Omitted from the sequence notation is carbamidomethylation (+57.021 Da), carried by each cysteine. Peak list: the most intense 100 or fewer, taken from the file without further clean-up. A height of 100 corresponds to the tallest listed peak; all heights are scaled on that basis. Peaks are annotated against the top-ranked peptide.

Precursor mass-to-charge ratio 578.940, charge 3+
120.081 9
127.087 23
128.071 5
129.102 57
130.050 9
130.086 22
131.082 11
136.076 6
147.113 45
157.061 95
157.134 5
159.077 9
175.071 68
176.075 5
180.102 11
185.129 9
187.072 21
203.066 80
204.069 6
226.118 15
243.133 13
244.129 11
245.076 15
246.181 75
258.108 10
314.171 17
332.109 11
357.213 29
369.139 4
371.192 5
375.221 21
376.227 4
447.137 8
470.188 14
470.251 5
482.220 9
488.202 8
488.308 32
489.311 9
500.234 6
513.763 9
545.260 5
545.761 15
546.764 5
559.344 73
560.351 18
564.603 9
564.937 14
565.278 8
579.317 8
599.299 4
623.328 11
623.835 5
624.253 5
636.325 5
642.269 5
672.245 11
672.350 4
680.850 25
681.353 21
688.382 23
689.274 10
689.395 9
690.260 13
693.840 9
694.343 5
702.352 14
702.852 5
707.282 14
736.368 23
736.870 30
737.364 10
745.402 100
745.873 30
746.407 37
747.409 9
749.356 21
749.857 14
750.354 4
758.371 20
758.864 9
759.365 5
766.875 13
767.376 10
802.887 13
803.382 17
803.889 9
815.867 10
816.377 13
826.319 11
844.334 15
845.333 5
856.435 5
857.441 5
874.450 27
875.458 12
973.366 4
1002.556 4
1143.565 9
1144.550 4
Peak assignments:
mz,ion
147.113,y(1)
246.181,y(2)
375.221,y(3)
488.308,y(4)
559.344,y(5)
688.382,y(6)
745.402,y(7)
874.450,y(8)
702.352,y(12)^2
766.875,y(13)^2
203.066,b(2)
332.109,b(3)
447.137,b(4)
690.260,b(6)
624.253,b(11)^2
129.102,y(1)-18
130.086,y(1)-17
357.213,y(3)-18
856.435,y(8)-18
1143.565,y(10)-17
636.325,y(11)-17^2
693.840,y(12)-17^2
758.371,y(13)-17^2
815.867,y(14)-17^2
672.245,b(6)-18
844.334,b(7)-17
973.366,b(8)-17
175.071,a(2)
157.134,AL-28 internal
159.077,EG-28 internal
185.129,AL internal
187.072,EG internal
243.133,LE internal
244.129,DK internal
245.076,DE internal
258.108,GEA internal
314.171,EAL internal
371.192,GEAL internal
488.202,DEDK internal
176.075,a(2) isotope
204.069,b(2) isotope
376.227,y(3) isotope
489.311,y(4) isotope
560.351,y(5) isotope
694.343,y(12)-17^2 isotope
702.852,y(12)^2 isotope
746.407,y(7) isotope
747.409,y(7) 2nd isotope
767.376,y(13)^2 isotope
845.333,b(7)-17 isotope
857.441,y(8)-18 isotope
875.458,y(8) isotope
Interpretation: SDEDKDK[Carbamyl]EGEALEVK [0.60]; else SDEDK[Carbamyl]DKEGEALEVK [0.35]; else [Carbamyl]-SDEDKDKEGEALEVK [0.05]
Organism: Homo sapiens

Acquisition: Taxon: Homo sapiens. Recorded for this sample: strain: LoVo. The sample was digested using trypsin. Fragmentation technique: HCD.